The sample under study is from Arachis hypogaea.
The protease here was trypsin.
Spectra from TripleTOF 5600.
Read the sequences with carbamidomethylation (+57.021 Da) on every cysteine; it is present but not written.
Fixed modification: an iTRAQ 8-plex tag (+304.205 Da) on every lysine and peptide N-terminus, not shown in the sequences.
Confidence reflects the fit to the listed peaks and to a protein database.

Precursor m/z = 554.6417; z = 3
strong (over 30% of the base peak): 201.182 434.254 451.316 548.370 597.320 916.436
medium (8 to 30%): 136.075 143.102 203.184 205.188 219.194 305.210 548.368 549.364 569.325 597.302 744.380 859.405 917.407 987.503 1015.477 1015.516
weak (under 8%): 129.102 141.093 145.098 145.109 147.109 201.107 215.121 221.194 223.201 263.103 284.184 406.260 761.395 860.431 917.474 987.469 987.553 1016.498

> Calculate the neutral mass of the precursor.
1660.903 Da, calculated as (m/z − 1.00728) × 3.

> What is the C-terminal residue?
Lysine, symbol K.

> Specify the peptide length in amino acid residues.
9 residues in total.

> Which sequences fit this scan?
EYFDGVVPK, probability 99%

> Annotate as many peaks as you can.
548.370 -> y2+, 916.436 -> b5+, 434.254 -> b1+, 451.316 -> y1+, 597.320 -> b2+, 859.405 -> b4+, 987.503 -> a6+, 1015.516 -> b6+, 569.325 -> a2+, 136.075 -> Y immonium, 305.210 -> cleaved tag, 744.380 -> b3+, 406.260 -> a1+, 263.103 -> int FD